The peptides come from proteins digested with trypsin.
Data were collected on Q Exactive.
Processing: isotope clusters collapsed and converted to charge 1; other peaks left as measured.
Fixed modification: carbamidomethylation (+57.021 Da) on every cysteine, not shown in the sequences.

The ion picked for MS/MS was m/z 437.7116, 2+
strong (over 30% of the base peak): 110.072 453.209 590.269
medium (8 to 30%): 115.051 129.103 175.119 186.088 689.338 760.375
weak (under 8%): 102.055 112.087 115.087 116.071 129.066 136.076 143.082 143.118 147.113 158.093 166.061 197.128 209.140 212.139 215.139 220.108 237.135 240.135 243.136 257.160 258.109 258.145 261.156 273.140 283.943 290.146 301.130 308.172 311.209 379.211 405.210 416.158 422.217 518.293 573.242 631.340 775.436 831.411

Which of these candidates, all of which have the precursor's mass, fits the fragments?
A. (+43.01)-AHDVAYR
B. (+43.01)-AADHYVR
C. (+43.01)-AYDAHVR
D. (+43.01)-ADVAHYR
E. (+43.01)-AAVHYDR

Best fit: E
Series b and y, matched ions: 3 for A, 5 for B, 3 for C, 3 for D and 9 for E.

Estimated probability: 0.90
Interpreted peaks: 110.072 (imm. H); 112.087 (imm. R-NH3); 115.051 (b1); 136.076 (imm. Y); 158.093 (a2); 175.119 (y1); 186.088 (b2); 209.140 (internal VH-CO); 237.135 (internal VH); 257.160 (a3); 290.146 (y2); 301.130 (internal HY); 308.172 (internal AVH); 416.158 (internal HYD); 422.217 (b4); 453.209 (y3); 573.242 (y4-NH3); 590.269 (y4); 689.338 (y5); 760.375 (y6)